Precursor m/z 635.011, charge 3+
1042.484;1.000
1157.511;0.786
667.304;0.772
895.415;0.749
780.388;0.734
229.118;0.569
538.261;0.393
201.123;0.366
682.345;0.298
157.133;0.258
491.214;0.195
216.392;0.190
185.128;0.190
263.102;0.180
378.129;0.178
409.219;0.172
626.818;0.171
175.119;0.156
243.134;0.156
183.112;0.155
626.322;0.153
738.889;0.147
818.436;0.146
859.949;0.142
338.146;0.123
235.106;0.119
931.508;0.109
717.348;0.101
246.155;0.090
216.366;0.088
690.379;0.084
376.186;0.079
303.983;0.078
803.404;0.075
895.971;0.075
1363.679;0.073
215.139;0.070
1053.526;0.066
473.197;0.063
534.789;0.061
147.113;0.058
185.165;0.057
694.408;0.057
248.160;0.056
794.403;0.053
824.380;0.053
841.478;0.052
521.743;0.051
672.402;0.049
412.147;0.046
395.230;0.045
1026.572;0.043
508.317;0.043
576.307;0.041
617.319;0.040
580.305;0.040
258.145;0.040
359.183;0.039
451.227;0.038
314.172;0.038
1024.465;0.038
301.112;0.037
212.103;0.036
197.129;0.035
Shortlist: {"LALELPNVTKEDSAFQK": "90%"}
Matched intensity: 14%
Observed mass: 1902.011 Da
Residues the ladder does not order: L1-A2, P6-V8, T9-K10, E11-D12, S13-Q16
Ions assigned:
147.11 → y1
157.13 → a2
185.13 → b2
258.15 → y2-NH3
580.31 → y5
682.35 → y12++
738.89 → y13++
794.40 → y14-H2O++
803.40 → y14++
824.38 → y7
859.95 → y15++
1053.53 → y9
1363.68 → y12
Another precursor seems to contribute: IDFDLEEYAR (2+, m/z 635.80): y1 175.12, b2 229.12, y2 246.16, b3 376.19, y3 409.22, b4 491.21, y4 538.26, y5 667.30, y6 780.39, y7 895.42, y8 1042.48, y9 1157.51

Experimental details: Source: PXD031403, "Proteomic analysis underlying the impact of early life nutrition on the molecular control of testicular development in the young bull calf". Source organism: Bos taurus. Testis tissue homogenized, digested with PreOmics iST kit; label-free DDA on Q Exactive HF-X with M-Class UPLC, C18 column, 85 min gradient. Recorded for this sample: material: testes parenchyma. Protease used: trypsin. Ion dissociation was performed by HCD.